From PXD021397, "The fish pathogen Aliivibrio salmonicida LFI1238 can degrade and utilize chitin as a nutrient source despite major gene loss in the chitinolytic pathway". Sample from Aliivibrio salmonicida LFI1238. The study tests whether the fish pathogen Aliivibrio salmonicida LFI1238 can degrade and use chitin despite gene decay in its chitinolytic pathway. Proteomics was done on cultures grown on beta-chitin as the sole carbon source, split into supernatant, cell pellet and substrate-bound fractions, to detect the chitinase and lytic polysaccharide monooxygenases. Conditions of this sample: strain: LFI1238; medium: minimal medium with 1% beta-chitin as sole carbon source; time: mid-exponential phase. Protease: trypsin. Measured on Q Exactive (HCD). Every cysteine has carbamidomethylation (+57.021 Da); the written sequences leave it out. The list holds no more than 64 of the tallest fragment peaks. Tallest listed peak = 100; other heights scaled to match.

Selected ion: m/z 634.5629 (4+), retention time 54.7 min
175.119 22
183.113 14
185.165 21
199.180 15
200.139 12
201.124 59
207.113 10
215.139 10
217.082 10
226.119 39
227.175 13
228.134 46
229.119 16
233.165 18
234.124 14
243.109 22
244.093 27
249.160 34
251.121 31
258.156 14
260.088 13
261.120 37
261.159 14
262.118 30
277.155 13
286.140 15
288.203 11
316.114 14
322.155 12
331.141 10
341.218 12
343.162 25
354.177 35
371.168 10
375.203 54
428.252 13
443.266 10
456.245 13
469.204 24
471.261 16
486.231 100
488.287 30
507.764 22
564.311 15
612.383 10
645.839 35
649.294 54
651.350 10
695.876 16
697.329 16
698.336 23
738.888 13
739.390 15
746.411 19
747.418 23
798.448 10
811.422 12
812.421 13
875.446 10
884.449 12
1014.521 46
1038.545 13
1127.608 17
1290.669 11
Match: MFSDGLFNFSVYISEADKLSHK
Posterior probability: 90%
Calculated mass: 2534.2152 Da
Matched intensity: 20%
Bonds covered: 7 of 21
Protein: Sigma-E factor regulatory protein RseB (VSAL_I2529, B6EKN3)
Location: 253-274
Measured neutral mass: 2534.222 Da
Order not shown by the fragments: M1-N8, S10-V11, S14-E15, A16-D17, K18-K22
Peak assignments: 251.121 = a2 | 354.177 = y3-NH3 | 507.764 = y9++ | 564.311 = y10++ | 612.383 = y5 | 645.839 = y11++ | 738.888 = y13++ | 739.390 = y13++ 13C | 798.448 = y7 | 812.421 = y14++ | 1014.521 = y9 | 1127.608 = y10 | 1290.669 = y11